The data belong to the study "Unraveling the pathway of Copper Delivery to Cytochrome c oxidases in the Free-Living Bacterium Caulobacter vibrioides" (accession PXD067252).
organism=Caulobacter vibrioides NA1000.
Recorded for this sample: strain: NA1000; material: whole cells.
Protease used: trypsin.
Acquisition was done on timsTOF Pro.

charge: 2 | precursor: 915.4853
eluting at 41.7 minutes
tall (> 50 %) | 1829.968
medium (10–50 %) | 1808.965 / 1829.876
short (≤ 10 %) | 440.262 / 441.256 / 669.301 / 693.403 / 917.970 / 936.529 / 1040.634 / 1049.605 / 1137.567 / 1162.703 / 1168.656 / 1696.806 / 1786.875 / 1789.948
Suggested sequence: HN(deam)GGMGLLLSGVPGVPPAR - 80%; alternatively something else - 20%
Measured neutral mass: 1828.956 Da
Labelled peaks: 1829.968 prec, 693.403 y7, 440.262 y4, 936.529 y10, 1162.703 y12, 1137.567 b12, 1049.605 y11